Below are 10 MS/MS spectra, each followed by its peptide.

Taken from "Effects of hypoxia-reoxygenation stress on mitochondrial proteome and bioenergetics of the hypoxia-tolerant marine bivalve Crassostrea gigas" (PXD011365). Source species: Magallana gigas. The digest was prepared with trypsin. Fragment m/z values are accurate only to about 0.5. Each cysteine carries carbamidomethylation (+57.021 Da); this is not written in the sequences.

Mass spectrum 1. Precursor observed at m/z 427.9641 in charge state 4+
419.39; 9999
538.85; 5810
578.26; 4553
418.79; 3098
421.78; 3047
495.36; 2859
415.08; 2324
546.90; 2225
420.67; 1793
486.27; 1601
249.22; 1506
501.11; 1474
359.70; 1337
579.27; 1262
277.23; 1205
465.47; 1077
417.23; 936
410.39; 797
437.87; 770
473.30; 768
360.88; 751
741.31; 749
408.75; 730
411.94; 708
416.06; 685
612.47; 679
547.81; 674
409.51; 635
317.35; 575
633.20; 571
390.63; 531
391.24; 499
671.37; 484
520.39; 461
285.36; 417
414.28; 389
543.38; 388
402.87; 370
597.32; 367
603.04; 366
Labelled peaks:
y7++ 437.87
y8++ 495.36
y9++ 538.85
y9+++ 359.70
b4 486.27
b5 633.20
b10++ 597.32
Ranking:
- KVEEFSDDENQIKK, high, 90%

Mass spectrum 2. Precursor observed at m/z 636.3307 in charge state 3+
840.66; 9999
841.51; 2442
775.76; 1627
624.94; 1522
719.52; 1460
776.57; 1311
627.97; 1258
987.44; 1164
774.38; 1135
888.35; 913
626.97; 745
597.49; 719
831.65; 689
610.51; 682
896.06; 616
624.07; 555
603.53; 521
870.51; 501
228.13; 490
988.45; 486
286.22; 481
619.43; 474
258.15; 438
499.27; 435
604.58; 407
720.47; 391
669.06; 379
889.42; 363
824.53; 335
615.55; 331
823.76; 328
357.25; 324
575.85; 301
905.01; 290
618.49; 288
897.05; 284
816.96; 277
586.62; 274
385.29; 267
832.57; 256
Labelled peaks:
y11++ 669.06
y12++ 719.52
y13++ 775.76
y14++ 840.66
b2 228.13
b3 357.25
b10++ 610.51
b14++ 816.96
y2-NH3 258.15
Ranking:
- VQELTEQLDYVKGEQK, high, 90%

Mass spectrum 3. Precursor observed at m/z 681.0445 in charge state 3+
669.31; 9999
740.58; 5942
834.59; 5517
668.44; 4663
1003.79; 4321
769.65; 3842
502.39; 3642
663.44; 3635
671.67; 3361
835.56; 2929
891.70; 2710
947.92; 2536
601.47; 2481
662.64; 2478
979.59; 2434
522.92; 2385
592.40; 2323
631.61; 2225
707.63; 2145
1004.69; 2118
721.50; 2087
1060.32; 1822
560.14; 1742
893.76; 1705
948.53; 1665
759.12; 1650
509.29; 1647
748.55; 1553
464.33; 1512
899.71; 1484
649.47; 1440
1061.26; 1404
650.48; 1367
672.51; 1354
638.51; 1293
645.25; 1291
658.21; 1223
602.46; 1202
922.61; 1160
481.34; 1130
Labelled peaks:
y5 649.47
y6 748.55
y8 922.61
y9 979.59
b7 668.44
b18++ 891.70
b19++ 947.92
y4-H2O 502.39
b11-H2O++ 522.92
Ranking:
- SPLEVAAPPSLGSSVEFLIK, high, 90%

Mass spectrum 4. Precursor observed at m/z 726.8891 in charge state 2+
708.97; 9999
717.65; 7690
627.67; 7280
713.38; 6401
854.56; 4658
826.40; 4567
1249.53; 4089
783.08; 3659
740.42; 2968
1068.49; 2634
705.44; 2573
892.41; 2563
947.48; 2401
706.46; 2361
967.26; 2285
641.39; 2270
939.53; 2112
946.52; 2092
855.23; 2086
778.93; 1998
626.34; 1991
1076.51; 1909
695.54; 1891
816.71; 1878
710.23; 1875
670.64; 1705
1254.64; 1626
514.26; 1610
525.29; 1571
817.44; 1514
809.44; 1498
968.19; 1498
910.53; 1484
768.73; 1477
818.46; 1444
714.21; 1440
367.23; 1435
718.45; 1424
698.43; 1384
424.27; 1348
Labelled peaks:
y4 424.27
y5 525.29
y6 626.34
y7 713.38
y8 826.40
y9 939.53
y10 1068.49
y11 1254.64
y11++ 627.67
b4 514.26
b6 740.42
b11 1249.53
b8-H2O 910.53
y3 or b3-H2O 367.23
b7-H2O or y8-NH3 809.44
precursor-H2O++ 717.65
y7 M+1 714.21
Ranking:
- VVWEILSTTGYGK, very high, 99%

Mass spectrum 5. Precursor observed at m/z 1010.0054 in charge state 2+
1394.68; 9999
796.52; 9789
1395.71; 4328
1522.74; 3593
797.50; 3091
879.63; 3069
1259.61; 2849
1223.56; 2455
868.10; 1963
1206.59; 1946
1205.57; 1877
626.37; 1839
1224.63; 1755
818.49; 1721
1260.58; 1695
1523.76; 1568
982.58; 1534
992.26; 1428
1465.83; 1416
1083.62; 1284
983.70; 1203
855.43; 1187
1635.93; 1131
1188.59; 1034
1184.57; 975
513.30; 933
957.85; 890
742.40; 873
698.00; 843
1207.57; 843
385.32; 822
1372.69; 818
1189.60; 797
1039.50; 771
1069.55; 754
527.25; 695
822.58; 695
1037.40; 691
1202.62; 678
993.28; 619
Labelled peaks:
y8 1039.50
y9 1202.62
y10 1259.61
y11 1372.69
y14++ 822.58
y9-H2O 1184.57
b7-H2O 742.40
b11-NH3 1205.57
y10 M+1 1260.58
Ranking:
- YVLTGLLGYQNYEAQMR, high, 90%

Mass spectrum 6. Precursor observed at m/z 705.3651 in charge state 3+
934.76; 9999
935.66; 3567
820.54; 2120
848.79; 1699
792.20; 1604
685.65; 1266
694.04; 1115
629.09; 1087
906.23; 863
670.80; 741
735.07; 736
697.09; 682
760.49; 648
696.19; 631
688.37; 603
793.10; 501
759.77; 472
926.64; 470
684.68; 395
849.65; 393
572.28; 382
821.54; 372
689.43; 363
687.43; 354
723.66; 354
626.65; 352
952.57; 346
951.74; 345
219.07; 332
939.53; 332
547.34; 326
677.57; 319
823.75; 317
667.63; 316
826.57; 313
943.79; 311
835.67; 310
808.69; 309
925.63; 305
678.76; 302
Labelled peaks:
y10++ 572.28
y11++ 629.09
y12++ 685.65
y13++ 735.07
y14++ 792.20
y15++ 848.79
y16++ 906.23
y17++ 934.76
a2 219.07
Ranking:
- DMGDLNVIIEEKPGSEIVR, high, 90%

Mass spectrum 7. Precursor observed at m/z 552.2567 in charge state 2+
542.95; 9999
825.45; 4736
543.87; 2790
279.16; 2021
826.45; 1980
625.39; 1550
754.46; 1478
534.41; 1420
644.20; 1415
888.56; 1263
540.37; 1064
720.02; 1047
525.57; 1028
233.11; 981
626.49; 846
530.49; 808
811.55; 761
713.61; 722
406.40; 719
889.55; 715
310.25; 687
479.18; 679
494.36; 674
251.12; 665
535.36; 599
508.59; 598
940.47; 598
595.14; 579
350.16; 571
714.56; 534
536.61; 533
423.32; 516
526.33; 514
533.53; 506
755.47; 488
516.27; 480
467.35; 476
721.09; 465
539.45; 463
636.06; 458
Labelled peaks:
y2 310.25
y3 423.32
y4 494.36
y5 625.39
y6 754.46
y7 825.45
y8 940.47
b2 279.16
b3 350.16
b4 479.18
a2 251.12
precursor-H2O++ 542.95
y5 M+1 626.49
y6 M+1 755.47
y7 M+1 826.45
Ranking:
- YDAEMAIYK, very high, 99%

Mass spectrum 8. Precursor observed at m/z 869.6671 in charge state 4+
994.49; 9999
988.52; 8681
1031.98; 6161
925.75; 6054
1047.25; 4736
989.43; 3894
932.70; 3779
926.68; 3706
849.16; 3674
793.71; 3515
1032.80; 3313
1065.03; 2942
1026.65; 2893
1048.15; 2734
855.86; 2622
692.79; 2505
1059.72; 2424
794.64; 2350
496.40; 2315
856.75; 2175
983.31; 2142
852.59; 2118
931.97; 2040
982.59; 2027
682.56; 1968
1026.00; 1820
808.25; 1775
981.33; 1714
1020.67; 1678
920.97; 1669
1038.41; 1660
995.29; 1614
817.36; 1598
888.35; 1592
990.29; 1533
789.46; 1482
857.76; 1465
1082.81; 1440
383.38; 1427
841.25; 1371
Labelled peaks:
y13++ 793.71
y15++ 925.75
y17++ 1047.25
y18++ 1082.81
y26+++ 1031.98
y27+++ 1065.03
b4 383.38
b5 496.40
b6 682.56
Ranking:
- GLIVLWDNEASNADQTYNSTQQLESLSWHR, high, 90%

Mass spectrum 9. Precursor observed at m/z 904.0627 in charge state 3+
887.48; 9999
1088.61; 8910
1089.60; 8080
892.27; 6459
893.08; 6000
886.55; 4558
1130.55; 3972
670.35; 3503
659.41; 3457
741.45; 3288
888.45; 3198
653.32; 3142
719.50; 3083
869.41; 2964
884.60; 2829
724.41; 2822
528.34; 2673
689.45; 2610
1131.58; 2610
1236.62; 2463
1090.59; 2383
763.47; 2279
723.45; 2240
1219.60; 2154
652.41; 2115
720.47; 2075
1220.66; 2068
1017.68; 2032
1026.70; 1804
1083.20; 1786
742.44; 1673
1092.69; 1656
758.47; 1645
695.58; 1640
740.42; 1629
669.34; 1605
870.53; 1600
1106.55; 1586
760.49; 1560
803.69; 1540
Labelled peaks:
y4 528.34
y5 659.41
y9 1130.55
y15++ 884.60
b7 723.45
b10 1106.55
b14++ 741.45
b19++ 1026.70
b8-NH3 763.47
b10-H2O 1088.61
b13-H2O++ 652.41
b19-H2O++ 1017.68
b20-H2O++ 1083.20
y9 M+1 1131.58
Ranking:
- ELHQASGGYYGGTCVNDEIMSFFK, high, 90%

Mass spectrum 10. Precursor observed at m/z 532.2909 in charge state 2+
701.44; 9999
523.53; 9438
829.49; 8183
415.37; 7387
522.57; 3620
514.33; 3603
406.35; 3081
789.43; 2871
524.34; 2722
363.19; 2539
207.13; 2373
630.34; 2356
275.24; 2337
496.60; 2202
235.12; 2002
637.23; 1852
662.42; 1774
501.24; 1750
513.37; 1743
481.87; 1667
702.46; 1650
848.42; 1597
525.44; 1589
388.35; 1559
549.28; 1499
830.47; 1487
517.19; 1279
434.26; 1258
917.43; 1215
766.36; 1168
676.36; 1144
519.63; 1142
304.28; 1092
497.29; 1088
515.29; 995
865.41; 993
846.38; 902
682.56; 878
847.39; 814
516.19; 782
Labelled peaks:
y3 275.24
y4 388.35
y5 501.24
y6 630.34
y7 701.44
y8 829.49
y8++ 415.37
b2 235.12
b3 363.19
b4 434.26
b6 676.36
b7 789.43
b8 846.38
b9 917.43
a2 207.13
y8-H2O++ or a4 406.35
precursor-H2O++ 523.53
y7 M+1 702.46
y8 M+1 830.47
Ranking:
- AYQAEILGAK, very high, 99%